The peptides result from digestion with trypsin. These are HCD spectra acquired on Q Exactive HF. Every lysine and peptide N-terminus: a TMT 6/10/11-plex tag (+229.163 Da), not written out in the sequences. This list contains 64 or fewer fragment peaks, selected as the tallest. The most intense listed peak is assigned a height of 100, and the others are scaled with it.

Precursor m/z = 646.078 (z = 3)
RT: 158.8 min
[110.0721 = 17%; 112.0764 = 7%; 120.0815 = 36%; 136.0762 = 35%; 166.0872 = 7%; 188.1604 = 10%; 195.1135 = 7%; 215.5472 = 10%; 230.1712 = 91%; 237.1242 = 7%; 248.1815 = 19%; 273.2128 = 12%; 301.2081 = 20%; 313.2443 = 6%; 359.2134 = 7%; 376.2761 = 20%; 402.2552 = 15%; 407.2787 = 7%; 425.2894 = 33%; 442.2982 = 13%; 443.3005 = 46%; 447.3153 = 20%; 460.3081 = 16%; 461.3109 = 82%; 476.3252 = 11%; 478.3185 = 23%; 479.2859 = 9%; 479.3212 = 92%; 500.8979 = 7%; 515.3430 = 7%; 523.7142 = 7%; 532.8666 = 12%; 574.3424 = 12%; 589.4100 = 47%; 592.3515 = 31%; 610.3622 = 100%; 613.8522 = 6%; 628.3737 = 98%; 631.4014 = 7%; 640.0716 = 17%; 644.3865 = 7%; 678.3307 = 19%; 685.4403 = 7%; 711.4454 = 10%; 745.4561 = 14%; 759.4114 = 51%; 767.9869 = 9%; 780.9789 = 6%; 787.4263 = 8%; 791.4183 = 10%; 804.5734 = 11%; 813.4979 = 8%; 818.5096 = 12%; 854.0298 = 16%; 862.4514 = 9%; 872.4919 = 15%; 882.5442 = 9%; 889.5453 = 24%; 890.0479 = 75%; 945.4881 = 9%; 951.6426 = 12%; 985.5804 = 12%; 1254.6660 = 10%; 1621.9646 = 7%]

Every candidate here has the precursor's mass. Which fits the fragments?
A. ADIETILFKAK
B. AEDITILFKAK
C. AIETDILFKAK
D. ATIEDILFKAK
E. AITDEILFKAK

D

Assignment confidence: 0.99
Peak identities: immonium F = 120.0815 | intact tag = 230.1712 | a1 = 273.2128 | b1 = 301.2081 | y1 = 376.2761 | b2 = 402.2552 | y2 = 447.3153 | y4^2+ = 476.3252 | b3 = 515.3430 | y5^2+ = 532.8666 | y6^2+ = 589.4100 | parent-18^3+ = 640.0716 | b4 = 644.3865 | y8^2+ = 711.4454 | b9^2+ = 745.4561 | b5 = 759.4114 | y9^2+ = 767.9869 | b10^2+ = 780.9789 | y3 = 804.5734 | y10^2+ = 818.5096 | b6 = 872.4919 | y4 = 951.6426 | b7 = 985.5804